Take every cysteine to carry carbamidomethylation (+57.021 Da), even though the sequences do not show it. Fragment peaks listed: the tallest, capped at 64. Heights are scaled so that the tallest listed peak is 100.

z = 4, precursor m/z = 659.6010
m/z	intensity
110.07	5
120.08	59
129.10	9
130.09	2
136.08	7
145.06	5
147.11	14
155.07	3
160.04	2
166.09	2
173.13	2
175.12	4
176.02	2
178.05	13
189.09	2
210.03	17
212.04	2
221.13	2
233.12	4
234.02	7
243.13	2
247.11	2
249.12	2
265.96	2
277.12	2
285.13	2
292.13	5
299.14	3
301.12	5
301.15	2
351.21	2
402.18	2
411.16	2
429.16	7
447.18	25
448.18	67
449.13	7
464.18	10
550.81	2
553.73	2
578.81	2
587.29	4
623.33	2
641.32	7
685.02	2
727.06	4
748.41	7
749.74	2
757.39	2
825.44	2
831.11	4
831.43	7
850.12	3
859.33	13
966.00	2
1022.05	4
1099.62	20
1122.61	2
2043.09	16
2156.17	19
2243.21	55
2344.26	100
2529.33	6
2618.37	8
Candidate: SGFTSLLMERLSVDYGKKSKLEF (confidence 90%)
Calculated monoisotopic mass: 2634.3727 Da
Cleavages seen: 8 of 22
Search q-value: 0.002
Stretches of unproven order: L7-D14, Y15-E22
Interpreted peaks:
110.07	5	?
120.08	59	imm(F)
129.10	9	?
130.09	2	?
136.08	7	imm(Y)
145.06	5	b2
147.11	14	?
155.07	3	?
160.04	2	?
166.09	2	y1
173.13	2	?
175.12	4	?
176.02	2	?
178.05	13	?
189.09	2	internal TS
210.03	17	?
212.04	2	?
221.13	2	internal FT-CO
233.12	4	?
234.02	7	?
243.13	2	internal LE
247.11	2	?
249.12	2	internal FT
265.96	2	?
277.12	2	y2-H2O
285.13	2	?
292.13	5	b3
299.14	3	?
301.12	5	?
301.15	2	?
351.21	2	?
402.18	2	?
411.16	2	?
429.16	7	?
447.18	25	?
448.18	67	?
449.13	7	?
464.18	10	?
550.81	2	?
553.73	2	?
578.81	2	?
587.29	4	?
623.33	2	?
641.32	7	?
685.02	2	?
727.06	4	?
748.41	7	y19 3+
749.74	2	?
757.39	2	?
825.44	2	?
831.11	4	y21 3+
831.43	7	?
850.12	3	y22 3+
859.33	13	?
966.00	2	?
1022.05	4	y17 2+
1099.62	20	y9
1122.61	2	?
2043.09	16	y17
2156.17	19	y18
2243.21	55	y19
2344.26	100	y20
2529.33	6	?
2618.37	8	?

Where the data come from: The sample under study is from Homo sapiens. Sample conditions: material: blood plasma; extract: acetonitrile precipitation and HLB solid-phase extraction (peptides). The peptides went into the measurement without being digested by a protease. Instrument | Q Exactive.